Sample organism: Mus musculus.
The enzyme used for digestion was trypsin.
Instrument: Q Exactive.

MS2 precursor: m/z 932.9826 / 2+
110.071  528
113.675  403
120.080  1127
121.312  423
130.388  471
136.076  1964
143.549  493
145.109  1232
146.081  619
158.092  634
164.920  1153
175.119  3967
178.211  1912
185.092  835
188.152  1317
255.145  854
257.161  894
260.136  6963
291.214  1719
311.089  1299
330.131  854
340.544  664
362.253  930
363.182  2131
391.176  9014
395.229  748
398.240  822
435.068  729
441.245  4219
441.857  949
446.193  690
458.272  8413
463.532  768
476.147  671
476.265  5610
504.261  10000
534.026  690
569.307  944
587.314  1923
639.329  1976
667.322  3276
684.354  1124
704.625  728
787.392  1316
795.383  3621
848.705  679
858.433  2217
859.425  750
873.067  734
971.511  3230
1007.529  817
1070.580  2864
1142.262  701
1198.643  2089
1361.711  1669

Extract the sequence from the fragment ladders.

Charge 2+ and m/z 932.9826 put the neutral mass of the precursor at 1863.951 Da.

y ions: C-terminus first, starting mass water plus a proton (19.018):
y1 175.119: +156.101 = R
y ion 458.272: +283.153 = an unresolved gap
y ion 587.314: +129.042 = E
y ion 787.392: +200.078 = a gap that fits A + E (order open)
y ion 858.433: +71.041 = A
y ion 971.511: +113.078 = L/I
y ion 1070.580: +99.069 = V
y ion 1198.643: +128.063 = Q
y ion 1361.711: +163.068 = Y
From the last y ion to the whole peptide (MH+): 503.25 = an unresolved gap

b series, read from the N-terminus, starting from a proton (1.007):
b1 260.136: +259.129 = D with the terminal +144.10
b2 391.176: +131.040 = M
b3 504.261: +113.085 = L/I
b4 667.322: +163.061 = Y
b5 795.383: +128.061 = Q
b7 1007.529: +212.146 = a gap that fits L/I + V (order open)

So far the sequence reads (itraq4)-DMLYQVLA[200.078]E[283.153]R, with masses in place of the unread parts. Each L may be isoleucine.

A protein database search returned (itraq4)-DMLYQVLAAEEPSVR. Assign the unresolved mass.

200.078: AE, 200.080 by calculation
283.153: PSV, 283.153 by calculation
Whole peptide: calculated 1863.952 Da, measured 1863.951.

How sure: near certain, 99%
Peak assignments: {"b3": 504.261, "b2": 391.176, "y4": 458.272, "b1": 260.136, "a3": 476.265, "y4-NH3": 441.245, "y1": 175.119, "b5": 795.383, "b4": 667.322, "y9": 971.511, "y10": 1070.580, "y8": 858.433, "a2": 363.182, "y11": 1198.643, "a4": 639.329, "Imm-Y": 136.076, "y5": 587.314, "y12": 1361.711, "y7": 787.392, "whole tag": 145.109, "y5-H2O": 569.307, "y2-NH3": 257.161, "int AEE": 330.131, "int PS": 185.092, "b7": 1007.529, "y1-NH3": 158.092}